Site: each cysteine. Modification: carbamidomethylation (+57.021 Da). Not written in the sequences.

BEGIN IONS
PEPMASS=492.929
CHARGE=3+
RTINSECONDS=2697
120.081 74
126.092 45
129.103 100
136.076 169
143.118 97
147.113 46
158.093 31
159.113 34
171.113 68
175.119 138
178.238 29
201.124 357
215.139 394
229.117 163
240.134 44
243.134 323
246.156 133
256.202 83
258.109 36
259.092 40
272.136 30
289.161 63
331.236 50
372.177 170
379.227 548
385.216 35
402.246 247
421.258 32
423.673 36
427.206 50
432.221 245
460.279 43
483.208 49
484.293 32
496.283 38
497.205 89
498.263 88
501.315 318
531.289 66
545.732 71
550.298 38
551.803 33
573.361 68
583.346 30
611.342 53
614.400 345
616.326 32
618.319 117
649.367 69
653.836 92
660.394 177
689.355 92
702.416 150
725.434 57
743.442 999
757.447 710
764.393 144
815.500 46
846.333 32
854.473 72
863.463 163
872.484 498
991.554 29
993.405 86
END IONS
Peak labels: 175.119 [y1], 421.258 [y3], 550.298 [y4], 649.367 [y5], 764.393 [y6], 863.463 [y7], 991.554 [y8], 496.283 [y8++], 618.319 [y10++], 653.836 [y11++], 689.355 [y12++], 171.113 [b2], 158.093 [y1-NH3], 551.803 [y9-H2O++], 143.118 [a2], 120.081 [imm. F]
Peptide: VAADEKVDVEFVR (prob. 0.90)
Molecular formula: C65H105N17O22; Calculated monoisotopic mass: 1475.7620 Da; Explained intensity: 14%; Backbone bonds with an ion: 10 of 12; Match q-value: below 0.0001; Residues the ladder does not order: D4-E5, F11-V12
Likely also present: IEELVLNR/2 at m/z 493.29, with 243.134 [b2], 289.161 [y2], 372.177 [b3], 402.246 [y3], 501.315 [y4], 614.400 [y5], 743.442 [y6], 872.484 [y7]

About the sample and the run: The sample analysed here came from Moorella thermoacetica ATCC 39073. Experimental condition: strain: ATCC 39073. enzyme=trypsin. Instrument: Orbitrap Fusion Lumos (fragmentation by HCD).